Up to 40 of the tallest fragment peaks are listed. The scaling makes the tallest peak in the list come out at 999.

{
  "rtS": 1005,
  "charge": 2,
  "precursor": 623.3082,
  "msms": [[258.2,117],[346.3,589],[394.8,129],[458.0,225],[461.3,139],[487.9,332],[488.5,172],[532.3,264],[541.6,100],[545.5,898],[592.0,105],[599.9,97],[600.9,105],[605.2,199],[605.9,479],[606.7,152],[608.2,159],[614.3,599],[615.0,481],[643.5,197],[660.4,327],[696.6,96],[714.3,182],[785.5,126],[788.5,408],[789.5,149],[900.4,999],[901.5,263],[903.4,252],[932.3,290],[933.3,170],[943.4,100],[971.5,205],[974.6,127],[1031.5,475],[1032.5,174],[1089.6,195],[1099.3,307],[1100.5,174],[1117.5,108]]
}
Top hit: GVDADKQADAQK
Confidence: 0.99
Elemental formula: C50H84N16O21
Error: +1.7 ppm
Matched intensity: 59%
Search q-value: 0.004
Residues the ladder does not order: G1-V2, Q11-K12
Labelled peaks: 900.4 b9 | 545.5 y10^2 | 614.3 precursor-H2O^2 | 346.3 y3 | 788.5 y7 | 487.9 y9^2 | 660.4 y6 | 532.3 y5 | 901.5 b9 M+1 | 903.4 y8 | 971.5 b10 | 1089.6 y10 | 714.3 b7 | 789.5 y7 M+1 | 461.3 y4 | 394.8 y7^2 | 974.6 y9 | 785.5 b8 | 258.2 y2-NH3

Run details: The sample was sourced from Magallana gigas. Recorded for this sample: material: gill mitochondria. Proteins were digested with trypsin. Ions fragmented via CID. Fragments were measured at unit resolution, so match them within 0.5 m/z.